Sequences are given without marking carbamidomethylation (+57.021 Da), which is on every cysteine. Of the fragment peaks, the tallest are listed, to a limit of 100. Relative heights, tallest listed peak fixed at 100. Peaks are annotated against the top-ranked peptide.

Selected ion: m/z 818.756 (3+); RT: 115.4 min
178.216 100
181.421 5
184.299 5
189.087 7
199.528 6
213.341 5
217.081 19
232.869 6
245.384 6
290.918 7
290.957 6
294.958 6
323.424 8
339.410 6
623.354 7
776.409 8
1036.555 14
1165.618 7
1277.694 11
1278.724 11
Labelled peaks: {"776.409": "y_5", "1036.555": "y_7 +FL", "1277.694": "y_9 +LQ", "217.081": "b_2 +SE", "189.087": "a_2"}
Proposed peptide: SEVDMFVAQAVLQFLCLK(+114.04)NK (low); else SEVDMFVAQAVLQFLCLKNK(+114.04) (very low)
Observed mass: 2453.246 Da

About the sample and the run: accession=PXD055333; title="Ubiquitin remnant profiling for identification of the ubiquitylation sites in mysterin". Sample: Homo sapiens. The digesting enzyme was trypsin. The instrument was Orbitrap Fusion Lumos, and the fragmentation method was HCD.